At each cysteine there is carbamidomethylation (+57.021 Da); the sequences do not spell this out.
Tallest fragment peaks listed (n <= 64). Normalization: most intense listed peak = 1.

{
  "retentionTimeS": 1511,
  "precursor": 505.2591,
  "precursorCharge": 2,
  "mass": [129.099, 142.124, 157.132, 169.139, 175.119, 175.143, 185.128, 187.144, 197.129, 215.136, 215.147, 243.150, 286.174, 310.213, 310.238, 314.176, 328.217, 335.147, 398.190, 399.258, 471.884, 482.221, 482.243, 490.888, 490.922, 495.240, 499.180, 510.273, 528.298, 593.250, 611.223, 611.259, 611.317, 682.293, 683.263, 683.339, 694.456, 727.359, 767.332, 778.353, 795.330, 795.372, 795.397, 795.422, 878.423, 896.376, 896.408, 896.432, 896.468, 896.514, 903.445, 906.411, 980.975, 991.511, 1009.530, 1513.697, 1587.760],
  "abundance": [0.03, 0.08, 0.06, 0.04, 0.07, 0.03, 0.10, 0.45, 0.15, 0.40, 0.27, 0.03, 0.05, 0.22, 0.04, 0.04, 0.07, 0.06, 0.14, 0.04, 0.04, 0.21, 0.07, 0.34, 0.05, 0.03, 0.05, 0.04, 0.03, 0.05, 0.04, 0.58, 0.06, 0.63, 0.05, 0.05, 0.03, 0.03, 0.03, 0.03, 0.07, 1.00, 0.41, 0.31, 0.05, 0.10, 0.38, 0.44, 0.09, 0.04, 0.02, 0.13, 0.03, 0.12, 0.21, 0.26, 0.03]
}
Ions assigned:
y6 795.372
y5 682.293
y4 611.259
a2 187.144
y7 896.432
b2 215.136
b3-H2O 310.213
y3 482.221
b2-H2O 197.129
y6^2 398.190
LA internal 185.128
b3 328.217
y1 175.119
LA-CO internal 157.132
y2 335.147
y4-H2O 593.250
y7-H2O 878.423
TLA internal 286.174
b4 399.258
b5 528.298
y6-NH3 778.353
Best candidate: ITLAEFCR
Probability: 99%
Modifications: only the fixed ones; Monoisotopic mass: 1008.5063 Da; Matched intensity: 57%; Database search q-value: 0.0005; Protein match: EF hand (X801_02608, A0A1S8X442); Location: 56-63; Species: Opisthorchis viverrini; Neutral mass: 1008.504 Da

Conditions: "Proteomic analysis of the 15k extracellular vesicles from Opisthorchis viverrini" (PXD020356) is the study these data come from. The specimen is from Opisthorchis viverrini. The study characterises the proteome of the larger extracellular vesicles (microvesicles pelleting at 15,000 g) released by the liver fluke Opisthorchis viverrini. Vesicles were split into surface-exposed peptides, luminal cargo and membrane-associated proteins, and each fraction was analysed by LC-MS/MS. Peptides were produced with trypsin as the protease. Mass spectrometer used: TripleTOF 6600.